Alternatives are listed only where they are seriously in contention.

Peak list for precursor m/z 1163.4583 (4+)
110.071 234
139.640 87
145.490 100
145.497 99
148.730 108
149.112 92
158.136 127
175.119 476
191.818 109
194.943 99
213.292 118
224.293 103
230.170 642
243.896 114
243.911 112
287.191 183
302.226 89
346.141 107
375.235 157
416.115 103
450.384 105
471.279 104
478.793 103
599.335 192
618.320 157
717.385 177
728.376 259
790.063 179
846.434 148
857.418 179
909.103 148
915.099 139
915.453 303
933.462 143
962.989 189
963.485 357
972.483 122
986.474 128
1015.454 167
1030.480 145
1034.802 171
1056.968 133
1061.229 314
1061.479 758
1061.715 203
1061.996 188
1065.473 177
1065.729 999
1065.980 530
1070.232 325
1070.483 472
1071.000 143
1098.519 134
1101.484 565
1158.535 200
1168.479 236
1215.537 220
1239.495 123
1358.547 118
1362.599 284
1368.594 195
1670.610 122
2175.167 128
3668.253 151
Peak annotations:
  110.071 immonium H
  175.119 y1
  230.170 cleaved tag
  287.191 b1
  375.235 y3
  471.279 b3
  599.335 b4
  618.320 y5
  717.385 y6
  728.376 b5
  846.434 y7
  857.418 b6
  915.453 y8-H3PO4
  986.474 b7
  1030.480 y9-H3PO4
  1101.484 b8
  1158.535 y10-H3PO4
  1215.537 b9
  1239.495 y10-NH3
Plausible peptides: {"[+229.1629]-GPSQEEEDNHS[+79.9663]DEEDRAS[+79.9663]EPK[+229.1629]S[+79.9663]QDQDS[+79.9663]EVNELSR": "80%"}
Measured neutral mass: 4649.804 Da

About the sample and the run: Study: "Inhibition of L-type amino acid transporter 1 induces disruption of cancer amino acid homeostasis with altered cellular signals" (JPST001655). The sample was prepared from Homo sapiens. Phosphoproteomics of three human biliary tract cancer cell lines treated briefly with the LAT1 inhibitor JPH203 versus untreated controls. Cells were treated for 15 or 30 minutes to find immediate phosphorylation signaling changes. Conditions of this sample: material: biliary tract cancer cells; strain: KKU-100; time: 30 min; extract: Fe(III)-IMAC phosphopeptide enrichment. Peptides were produced with trypsin as the protease. The instrument used was Q Exactive.